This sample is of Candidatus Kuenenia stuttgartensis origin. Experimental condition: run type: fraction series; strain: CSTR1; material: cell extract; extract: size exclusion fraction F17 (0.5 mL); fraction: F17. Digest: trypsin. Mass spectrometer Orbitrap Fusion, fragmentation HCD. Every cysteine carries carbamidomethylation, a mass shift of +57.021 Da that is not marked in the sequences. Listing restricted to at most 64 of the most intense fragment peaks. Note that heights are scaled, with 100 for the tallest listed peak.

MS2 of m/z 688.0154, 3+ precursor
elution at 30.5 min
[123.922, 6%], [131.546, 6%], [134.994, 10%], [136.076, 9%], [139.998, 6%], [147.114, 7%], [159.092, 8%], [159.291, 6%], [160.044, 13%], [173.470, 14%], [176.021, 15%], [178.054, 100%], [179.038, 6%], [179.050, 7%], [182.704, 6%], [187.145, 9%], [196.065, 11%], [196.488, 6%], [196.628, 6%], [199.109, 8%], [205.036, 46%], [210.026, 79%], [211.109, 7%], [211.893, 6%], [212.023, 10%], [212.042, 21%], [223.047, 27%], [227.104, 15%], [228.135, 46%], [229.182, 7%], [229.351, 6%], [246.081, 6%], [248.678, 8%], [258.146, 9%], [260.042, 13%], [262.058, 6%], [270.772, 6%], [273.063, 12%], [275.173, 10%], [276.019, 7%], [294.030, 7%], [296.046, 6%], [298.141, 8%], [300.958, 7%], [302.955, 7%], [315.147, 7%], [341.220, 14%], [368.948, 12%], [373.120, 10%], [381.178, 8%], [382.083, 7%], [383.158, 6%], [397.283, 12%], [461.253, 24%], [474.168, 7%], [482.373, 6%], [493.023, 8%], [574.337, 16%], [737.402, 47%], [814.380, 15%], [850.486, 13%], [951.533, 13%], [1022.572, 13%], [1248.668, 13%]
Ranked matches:
#1 INLPDCTPEATIYLWQK 0.99
Modified residues: only the fixed ones; Calculated mass: 2061.0241 Da; Bond coverage: 11 of 16; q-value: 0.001; Source protein: LL-diaminopimelate aminotransferase (dapC, Q1Q3U7); Residues: 309-325; Organism: Kuenenia stuttgartiensis
Ion assignments: 737.40 = y5, 228.14 = b2, 461.25 = y3, 574.34 = y4, 814.38 = b7, 341.22 = b3, 1248.67 = y10, 850.49 = y6, 951.53 = y7, 1022.57 = y8, 373.12 = internal PDC, 275.17 = y2, 136.08 = Y immonium, 258.15 = y2-NH3, 298.14 = internal PEA, 159.09 = W immonium, 474.17 = internal PDCT, 211.11 = b2-NH3, 147.11 = y1